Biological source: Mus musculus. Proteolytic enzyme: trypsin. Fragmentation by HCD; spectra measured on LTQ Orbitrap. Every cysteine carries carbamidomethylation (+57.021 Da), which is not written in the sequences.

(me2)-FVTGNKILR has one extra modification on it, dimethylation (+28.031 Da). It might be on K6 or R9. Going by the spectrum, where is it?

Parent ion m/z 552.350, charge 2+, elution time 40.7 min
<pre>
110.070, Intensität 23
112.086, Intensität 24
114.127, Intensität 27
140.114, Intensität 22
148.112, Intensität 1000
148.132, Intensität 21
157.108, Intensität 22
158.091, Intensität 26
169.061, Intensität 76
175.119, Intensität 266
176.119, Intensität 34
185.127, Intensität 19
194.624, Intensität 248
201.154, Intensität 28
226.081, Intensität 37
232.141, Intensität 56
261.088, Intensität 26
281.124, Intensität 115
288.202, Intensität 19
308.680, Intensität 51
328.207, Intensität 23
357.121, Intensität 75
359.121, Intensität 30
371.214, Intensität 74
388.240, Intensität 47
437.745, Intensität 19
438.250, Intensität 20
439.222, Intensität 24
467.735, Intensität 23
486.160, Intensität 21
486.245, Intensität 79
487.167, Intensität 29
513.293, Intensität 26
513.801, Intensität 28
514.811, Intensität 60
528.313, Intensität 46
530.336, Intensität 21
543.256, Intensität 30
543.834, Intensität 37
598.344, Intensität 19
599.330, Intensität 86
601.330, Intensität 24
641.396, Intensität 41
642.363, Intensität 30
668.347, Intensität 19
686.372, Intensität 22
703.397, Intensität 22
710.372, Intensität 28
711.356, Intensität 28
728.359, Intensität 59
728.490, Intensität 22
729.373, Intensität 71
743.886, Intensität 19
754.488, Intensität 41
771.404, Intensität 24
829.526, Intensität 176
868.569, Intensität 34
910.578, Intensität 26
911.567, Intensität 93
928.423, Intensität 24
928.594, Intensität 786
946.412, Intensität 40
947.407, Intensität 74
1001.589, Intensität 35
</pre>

Modification site K6, peptide (me2)-FVTGNK(me2)ILR. A fit to y1 at 175.119 and y2 at 288.202 is obtained with K6 and not with R9.

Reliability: 90%
Fragment matches: 112.09 imm. R-NH3; 148.11 a1; 157.11 y1-H2O; 158.09 y1-NH3; 175.12 y1; 288.20 y2; 543.83 precursor-NH3++; 829.53 y7; 910.58 y8-H2O; 911.57 b8-H2O; 928.59 y8